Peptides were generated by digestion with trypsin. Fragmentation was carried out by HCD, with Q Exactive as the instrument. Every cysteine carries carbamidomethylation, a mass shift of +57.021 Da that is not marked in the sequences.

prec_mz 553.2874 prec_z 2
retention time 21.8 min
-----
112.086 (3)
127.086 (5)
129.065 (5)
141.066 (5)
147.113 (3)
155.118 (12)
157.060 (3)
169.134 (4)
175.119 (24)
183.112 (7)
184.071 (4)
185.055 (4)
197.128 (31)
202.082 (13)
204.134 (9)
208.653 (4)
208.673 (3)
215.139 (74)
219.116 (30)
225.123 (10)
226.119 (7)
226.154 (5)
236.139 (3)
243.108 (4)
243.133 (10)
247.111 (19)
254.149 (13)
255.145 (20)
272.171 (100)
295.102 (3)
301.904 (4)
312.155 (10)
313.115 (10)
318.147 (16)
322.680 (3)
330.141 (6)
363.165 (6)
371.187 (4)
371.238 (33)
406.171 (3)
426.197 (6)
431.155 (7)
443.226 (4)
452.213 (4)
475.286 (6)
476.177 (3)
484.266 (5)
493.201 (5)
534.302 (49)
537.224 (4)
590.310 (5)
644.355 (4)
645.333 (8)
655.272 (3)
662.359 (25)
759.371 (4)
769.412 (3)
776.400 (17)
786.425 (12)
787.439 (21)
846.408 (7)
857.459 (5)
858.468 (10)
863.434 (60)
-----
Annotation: 175.119 [y_1], 272.171 [y_2], 371.238 [y_3], 534.302 [y_4], 662.359 [y_5], 776.400 [y_6], 863.434 [y_7], 243.133 [b_2], 255.145 [y_2-NH3], 645.333 [y_5-NH3], 759.371 [y_6-NH3], 846.408 [y_7-NH3], 225.123 [b_2-H2O], 312.155 [b_3-H2O], 426.197 [b_4-H2O], 215.139 [a_2], 169.134 [VP-CO internal], 184.071 [SN-H2O internal], 197.128 [VP internal], 202.082 [SN internal], 243.108 [NQ internal], 330.141 [SNQ internal], 406.171 [NQY internal], 443.226 [LSNQ internal], 493.201 [SNQY internal], 112.086 [R-NH3 immonium]
ID: ELSNQYVPR (firm)
Elemental formula: C48H76N14O16
Mass error: +3.5 ppm
Bonds covered: 7 of 8
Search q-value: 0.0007
Neutral mass: 1104.560 Da